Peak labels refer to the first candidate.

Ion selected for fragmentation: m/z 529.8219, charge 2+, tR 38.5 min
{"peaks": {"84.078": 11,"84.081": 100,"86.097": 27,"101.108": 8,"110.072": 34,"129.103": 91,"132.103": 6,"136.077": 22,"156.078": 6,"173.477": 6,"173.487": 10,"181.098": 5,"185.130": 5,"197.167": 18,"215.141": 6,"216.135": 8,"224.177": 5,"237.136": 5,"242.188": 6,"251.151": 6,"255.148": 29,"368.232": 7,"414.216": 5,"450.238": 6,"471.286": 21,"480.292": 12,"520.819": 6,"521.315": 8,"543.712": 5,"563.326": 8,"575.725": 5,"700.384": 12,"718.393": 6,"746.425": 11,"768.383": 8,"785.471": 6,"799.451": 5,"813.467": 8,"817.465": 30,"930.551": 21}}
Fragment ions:
* 255.148 = y2 +HV
* 368.232 = y3 +L
* 746.425 = y6 +SKY
* 817.465 = y7 +A
* 930.551 = y8 +L
* 242.188 = b2 +KL
* 471.286 = b8++
* 237.136 = y2-H2O
* 799.451 = y7-H2O
* 224.177 = b2-H2O
* 101.108 = a1
* 520.819 = parent-H2O++
* 521.315 = parent-NH3++
* 414.216 = int YLH
* 450.238 = int ASKY
* 84.081 = immonium K-NH3
* 86.097 = immonium L/I
* 110.072 = immonium H
* 136.077 = immonium Y
Call: KLASKYLHV
P(correct): 99%
PTMs: none; Calculated monoisotopic mass: 1057.6284 Da; Precursor mass error: +0.8 ppm; Bond coverage: 6 of 8; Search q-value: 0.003; Source protein: Sorting nexin-2 (SNX2, O60749); Measured neutral mass: 1057.629 Da

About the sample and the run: The sample material stems from Homo sapiens. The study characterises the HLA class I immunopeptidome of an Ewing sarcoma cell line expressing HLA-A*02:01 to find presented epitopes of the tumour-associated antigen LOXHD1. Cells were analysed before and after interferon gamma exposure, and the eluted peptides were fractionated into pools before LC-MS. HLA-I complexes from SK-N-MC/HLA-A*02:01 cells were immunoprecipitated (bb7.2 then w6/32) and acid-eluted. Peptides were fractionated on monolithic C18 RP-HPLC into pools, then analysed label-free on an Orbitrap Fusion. Sample details: run type: fraction series; strain: SK-N-MC expressing HLA-A*02:01; material: cells; health: Ewing sarcoma; treatment: interferon gamma; dose: 100 IU/mL; time: 24 h; extract: HLA class I peptides (bb7.2 immunoprecipitation); fraction: 8. No protease digestion was performed before the peptides were measured. Precursors were fragmented using HCD; instrument: Orbitrap Fusion.